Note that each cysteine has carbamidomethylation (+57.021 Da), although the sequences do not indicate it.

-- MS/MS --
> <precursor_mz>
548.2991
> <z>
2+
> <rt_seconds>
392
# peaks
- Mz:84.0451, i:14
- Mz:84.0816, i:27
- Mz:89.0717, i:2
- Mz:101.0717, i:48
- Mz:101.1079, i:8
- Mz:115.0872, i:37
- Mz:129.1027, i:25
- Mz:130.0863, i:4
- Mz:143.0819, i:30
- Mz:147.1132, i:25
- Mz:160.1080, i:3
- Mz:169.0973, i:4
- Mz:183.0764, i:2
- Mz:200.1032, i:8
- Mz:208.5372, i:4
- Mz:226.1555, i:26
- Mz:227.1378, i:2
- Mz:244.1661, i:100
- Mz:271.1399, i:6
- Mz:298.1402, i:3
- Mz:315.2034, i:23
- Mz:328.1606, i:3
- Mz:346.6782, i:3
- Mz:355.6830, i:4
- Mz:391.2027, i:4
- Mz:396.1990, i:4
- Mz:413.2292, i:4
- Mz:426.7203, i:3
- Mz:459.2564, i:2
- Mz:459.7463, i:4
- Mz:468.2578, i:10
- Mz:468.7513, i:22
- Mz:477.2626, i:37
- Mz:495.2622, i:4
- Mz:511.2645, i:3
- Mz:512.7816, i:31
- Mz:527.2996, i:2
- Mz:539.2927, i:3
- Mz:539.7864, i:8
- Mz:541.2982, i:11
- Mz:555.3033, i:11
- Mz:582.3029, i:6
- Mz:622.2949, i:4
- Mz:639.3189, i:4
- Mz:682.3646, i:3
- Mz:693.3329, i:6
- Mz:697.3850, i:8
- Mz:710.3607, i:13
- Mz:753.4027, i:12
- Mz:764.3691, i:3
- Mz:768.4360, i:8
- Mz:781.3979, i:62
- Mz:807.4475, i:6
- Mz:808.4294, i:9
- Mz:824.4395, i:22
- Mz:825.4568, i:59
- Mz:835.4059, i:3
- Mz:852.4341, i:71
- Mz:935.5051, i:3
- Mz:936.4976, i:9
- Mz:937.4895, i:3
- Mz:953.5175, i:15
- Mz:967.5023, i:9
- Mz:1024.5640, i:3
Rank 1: AAQGARPEAPK
Posterior probability: 0.99
PTMs: none; Elemental formula: C46H78N16O15; Precursor mass error: +0.4 ppm; Matched intensity: 90%; Bond coverage: 8 of 10; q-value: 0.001; Measured neutral mass: 1094.584 Da; Specificity: one end was not made by the enzyme; Residues whose order the peaks leave open: A5-R6, P7-E8
What each peak is: 244.17 (y2+), 852.43 (b9+), 781.40 (b8+), 825.46 (y8+), 101.07 (Q immonium), 115.09 (a2+), 477.26 (y9++), 512.78 (y10++), 143.08 (b2+), 84.08 (K-NH3 immonium), 226.16 (y2-H2O+), 147.11 (y1+), 129.10 (y1-H2O+), 315.20 (y3+), 824.44 (a9+), 468.75 (y9-NH3++), 953.52 (y9+), 84.05 (E-H2O immonium), 753.40 (a8+), 555.30 (b6+), 541.30 (y5+), 468.26 (y9-H2O++), 936.50 (y9-NH3+), 808.43 (y8-NH3+), 539.79 (precursor-NH3++), 768.44 (y7+), 101.11 (K immonium), 200.10 (int AQ), 271.14 (b3+), 807.45 (y8-H2O+), 413.23 (y8++), 130.09 (y1-NH3+), 169.10 (int AP), 391.20 (b8++), 935.51 (y9-H2O+), 298.14 (int PEA), 426.72 (b9++), 835.41 (b9-NH3+), 539.29 (precursor-H2O++), 764.37 (b8-NH3+), 1024.56 (y10+), 328.16 (b4+), 227.14 (y2-NH3+)

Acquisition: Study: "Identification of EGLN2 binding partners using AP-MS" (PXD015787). In terms of species, the sample is from Homo sapiens. Experimental condition: material: cell lysate GST pull-down; extract: GST affinity purification, tryptic peptides. Proteins were digested with trypsin. MS instrument: Q Exactive | fragmentation: HCD.